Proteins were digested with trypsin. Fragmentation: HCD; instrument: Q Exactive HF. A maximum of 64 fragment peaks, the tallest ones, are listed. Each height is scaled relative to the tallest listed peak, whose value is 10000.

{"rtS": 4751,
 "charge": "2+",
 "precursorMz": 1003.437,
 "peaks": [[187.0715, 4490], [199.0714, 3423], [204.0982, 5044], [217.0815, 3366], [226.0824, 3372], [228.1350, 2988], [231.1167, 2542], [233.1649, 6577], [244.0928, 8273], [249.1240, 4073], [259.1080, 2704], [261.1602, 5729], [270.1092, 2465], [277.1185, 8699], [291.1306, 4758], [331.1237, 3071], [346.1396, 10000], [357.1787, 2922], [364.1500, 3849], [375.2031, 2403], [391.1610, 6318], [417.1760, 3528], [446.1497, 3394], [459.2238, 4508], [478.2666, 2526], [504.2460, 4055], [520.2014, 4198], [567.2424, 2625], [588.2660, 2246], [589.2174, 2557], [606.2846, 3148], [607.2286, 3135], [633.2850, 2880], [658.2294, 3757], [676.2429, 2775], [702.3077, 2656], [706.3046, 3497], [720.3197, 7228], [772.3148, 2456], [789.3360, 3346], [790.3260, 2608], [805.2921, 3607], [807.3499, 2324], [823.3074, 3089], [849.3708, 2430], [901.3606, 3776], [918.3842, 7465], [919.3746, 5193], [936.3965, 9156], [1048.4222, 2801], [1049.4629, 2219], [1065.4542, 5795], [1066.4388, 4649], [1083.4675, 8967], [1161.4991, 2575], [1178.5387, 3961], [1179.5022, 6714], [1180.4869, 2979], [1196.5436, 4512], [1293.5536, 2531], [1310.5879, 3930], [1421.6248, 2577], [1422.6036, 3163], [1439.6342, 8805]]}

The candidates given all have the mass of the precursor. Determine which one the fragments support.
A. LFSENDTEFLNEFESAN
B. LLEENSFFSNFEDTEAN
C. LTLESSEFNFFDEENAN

Answer A: LFSENDTEFLNEFESAN. Matched b and y fragment ions: 11 for A, 1 for B and 1 for C.

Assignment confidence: 99%
Fragment assignments: 187.0715 y2-NH3; 199.0714 internal SE-H2O; 204.0982 y2; 217.0815 internal SE; 226.0824 internal EN-H2O; 228.1350 internal LN; 233.1649 a2; 244.0928 internal EN; 249.1240 internal EF-CO; 259.1080 internal EF-H2O; 261.1602 b2; 277.1185 internal EF; 291.1306 y3; 331.1237 internal SEN; 346.1396 internal FSE-H2O; 357.1787 internal LNE; 364.1500 internal FSE; 375.2031 internal FLN; 391.1610 internal NEF; 446.1497 internal SEND; 459.2238 b4-H2O; 504.2460 internal EFLN; 520.2014 internal NEFE; 567.2424 y5; 706.3046 b6; 789.3360 b7-H2O; 790.3260 b7-NH3; 807.3499 b7; 918.3842 b8-H2O; 919.3746 b8-NH3; 936.3965 b8; 1065.4542 b9-H2O; 1066.4388 b9-NH3; 1083.4675 b9; 1178.5387 b10-H2O; 1196.5436 b10; 1310.5879 b11; 1421.6248 b12-H2O; 1422.6036 b12-NH3; 1439.6342 b12